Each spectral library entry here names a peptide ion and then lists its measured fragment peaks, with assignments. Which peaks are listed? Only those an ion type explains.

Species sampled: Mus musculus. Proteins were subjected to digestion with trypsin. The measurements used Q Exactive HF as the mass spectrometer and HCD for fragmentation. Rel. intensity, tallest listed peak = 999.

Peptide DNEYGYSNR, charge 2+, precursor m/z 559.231
```text
"136.0759","215" <immonium Y>;
"175.1194","122" <y1>;
"202.0827","86" <a2>;
"212.0658","131" <b2-H2O>;
"213.0510","157" <b2-NH3>;
"230.0771","517" <b2>;
"342.0929","185" <b3-NH3>;
"359.1203","166" <b3>;
"376.1942","190" <y3>;
"539.2565","160" <y4>;
"596.2771","999" <y5>;
"759.3445","577" <y6>;
"888.3848","334" <y7>
```
Probability correct: 99%

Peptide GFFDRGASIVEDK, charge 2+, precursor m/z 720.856
```text
"102.0549","176" <immonium E>;
"120.0810","434" <immonium F>;
"129.1023","748" <y1-H2O>;
"130.0863","433" <y1-NH3>;
"147.1127","999" <y1>;
"177.1021","117" <a2>;
"201.1240","138" <internal SI>;
"244.1289","104" <y2-H2O>;
"262.1397","902" <y2>;
"373.1707","500" <y3-H2O>;
"391.1820","349" <y3>;
"487.7640","207" <y9²⁺>;
"490.2479","225" <y4>;
"610.3071","90" <y11-NH3²⁺>;
"618.8129","91" <y11²⁺>;
"711.8551","172" <p-H2O²⁺>;
"818.4318","70" <y8>;
"838.3769","206" <b8>;
"933.4492","75" <b9-H2O>;
"951.4679","533" <b9>;
"1050.5347","525" <b10>;
"1151.5811","184" <a11>;
"1179.5826","641" <b11>;
"1294.6089","454" <b12>
```
Probability correct: 99%